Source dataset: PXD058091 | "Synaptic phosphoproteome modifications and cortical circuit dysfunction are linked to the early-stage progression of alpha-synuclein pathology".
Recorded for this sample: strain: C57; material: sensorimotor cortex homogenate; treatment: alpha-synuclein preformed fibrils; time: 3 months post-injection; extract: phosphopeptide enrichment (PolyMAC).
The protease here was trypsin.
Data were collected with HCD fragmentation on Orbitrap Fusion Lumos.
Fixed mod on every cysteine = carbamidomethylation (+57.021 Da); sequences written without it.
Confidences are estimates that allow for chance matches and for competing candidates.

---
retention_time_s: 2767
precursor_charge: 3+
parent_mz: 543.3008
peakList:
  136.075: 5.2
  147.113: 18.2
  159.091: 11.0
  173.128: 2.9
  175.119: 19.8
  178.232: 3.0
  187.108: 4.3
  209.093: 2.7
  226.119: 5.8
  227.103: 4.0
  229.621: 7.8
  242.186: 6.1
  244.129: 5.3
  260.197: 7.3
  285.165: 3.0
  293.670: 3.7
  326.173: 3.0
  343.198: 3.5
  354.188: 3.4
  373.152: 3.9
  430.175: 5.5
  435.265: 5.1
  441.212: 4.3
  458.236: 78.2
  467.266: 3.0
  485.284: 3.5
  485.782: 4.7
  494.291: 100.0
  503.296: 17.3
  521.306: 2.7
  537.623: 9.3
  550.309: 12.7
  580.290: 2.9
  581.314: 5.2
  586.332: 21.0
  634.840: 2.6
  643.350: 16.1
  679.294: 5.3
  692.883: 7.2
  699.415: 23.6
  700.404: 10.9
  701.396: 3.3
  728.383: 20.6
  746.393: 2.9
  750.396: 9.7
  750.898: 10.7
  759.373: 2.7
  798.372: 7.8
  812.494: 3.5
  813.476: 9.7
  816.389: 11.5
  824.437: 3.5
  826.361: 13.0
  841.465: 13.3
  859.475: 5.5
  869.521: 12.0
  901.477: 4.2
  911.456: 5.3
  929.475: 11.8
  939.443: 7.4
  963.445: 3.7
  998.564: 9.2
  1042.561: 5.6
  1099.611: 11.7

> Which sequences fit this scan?
KDVWTEGILKPADR
Probability: 99%
Alternative assignments: none found

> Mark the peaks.
175.119 (y1); 458.236 (y4); 229.621 (y4++); 586.332 (y5); 293.670 (y5++); 699.415 (y6); 812.494 (y7); 869.521 (y8); 435.265 (y8++); 998.564 (y9); 1099.611 (y10); 550.309 (y10++); 643.350 (y11++); 692.883 (y12++); 750.396 (y13++); 244.129 (b2); 343.198 (b3); 759.373 (b6); 816.389 (b7); 929.475 (b8); 1042.561 (b9); 441.212 (y4-NH3); 634.840 (y11-NH3++); 226.119 (b2-H2O); 227.103 (b2-NH3); 326.173 (b3-NH3); 798.372 (b7-H2O); 911.456 (b8-H2O); 901.477 (a8); 537.623 (parent-NH3+++); 242.186 (internal LK); 159.091 (immonium W); 750.898 (y13++ M+1)